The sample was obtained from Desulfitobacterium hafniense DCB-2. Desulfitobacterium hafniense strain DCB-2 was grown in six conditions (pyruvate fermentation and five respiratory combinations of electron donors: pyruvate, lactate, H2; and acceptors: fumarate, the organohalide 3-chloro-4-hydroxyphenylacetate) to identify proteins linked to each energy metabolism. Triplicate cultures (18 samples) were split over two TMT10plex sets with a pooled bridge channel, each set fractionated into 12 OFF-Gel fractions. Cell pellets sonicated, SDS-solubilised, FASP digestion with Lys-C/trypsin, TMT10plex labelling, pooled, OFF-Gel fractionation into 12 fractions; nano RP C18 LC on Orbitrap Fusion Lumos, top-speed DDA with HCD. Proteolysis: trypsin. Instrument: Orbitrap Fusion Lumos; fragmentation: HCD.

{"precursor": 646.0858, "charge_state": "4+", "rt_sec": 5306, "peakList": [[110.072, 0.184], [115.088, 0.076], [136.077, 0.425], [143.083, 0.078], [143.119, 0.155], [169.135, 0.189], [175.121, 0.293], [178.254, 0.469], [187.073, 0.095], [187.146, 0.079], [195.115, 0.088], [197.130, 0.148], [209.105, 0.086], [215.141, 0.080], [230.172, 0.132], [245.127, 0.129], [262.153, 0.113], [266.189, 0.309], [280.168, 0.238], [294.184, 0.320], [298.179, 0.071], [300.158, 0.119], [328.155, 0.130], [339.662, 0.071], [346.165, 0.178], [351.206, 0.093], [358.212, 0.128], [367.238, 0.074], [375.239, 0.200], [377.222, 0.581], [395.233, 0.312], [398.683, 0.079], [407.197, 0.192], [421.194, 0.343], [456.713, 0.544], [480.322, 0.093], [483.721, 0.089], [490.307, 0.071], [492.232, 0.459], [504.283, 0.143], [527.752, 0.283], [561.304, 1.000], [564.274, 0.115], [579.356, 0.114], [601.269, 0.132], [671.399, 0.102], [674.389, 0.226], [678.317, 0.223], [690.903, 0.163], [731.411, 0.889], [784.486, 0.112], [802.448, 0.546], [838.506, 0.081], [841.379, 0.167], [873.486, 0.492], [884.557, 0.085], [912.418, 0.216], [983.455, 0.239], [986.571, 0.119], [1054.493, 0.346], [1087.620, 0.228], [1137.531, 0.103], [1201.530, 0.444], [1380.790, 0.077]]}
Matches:
#1 AHHFANYAAAM(ox)PPVTIAAGLGELSR	99%
Modifications: oxidation on M11
Bond coverage: 20 of 24
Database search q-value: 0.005
Protein: Reductive dehalogenase (Dhaf_0713, B8FVZ1)
Protein positions: 277-301
Protein's organism: Desulfitobacterium hafniense
Order not fixed by the main ion series: A1-H2, F4-A5, P12-V14
Peak identities: 561.304 y5, 731.411 y7, 802.448 y8, 456.713 b8++, 873.486 y9, 492.232 b9++, 1201.530 b11, 136.077 imm. Y, 1054.493 b10, 421.194 b7++, 294.184 internal PPV, 395.233 internal PPVT, 175.121 y1, 527.752 b10++, 983.455 b9, 280.168 internal PVT-H2O, 1087.620 y11, 674.389 y6, 678.317 b6, 912.418 b8, 375.239 y3, 169.135 internal PV-CO, 110.072 imm. H, 346.165 b3, 841.379 b7, 690.903 y14++, 197.130 internal PV, 504.283 y4, 601.269 b11++, 328.155 b3-H2O, 245.127 y2-NH3, 358.212 y3-NH3, 986.571 y10, 300.158 internal LGE, 564.274 b5, 579.356 internal PPVTIA, 262.153 y2, 1137.531 b11-CH4SO, 187.073 internal GE, 483.721 b9-NH3++, 195.115 internal PP, 209.105 b2, 215.141 internal TI, 187.146 internal TI-CO, 143.083 internal AA, 1380.790 y14, 115.088 internal AA-CO, 339.662 b6++, 298.179 internal PVT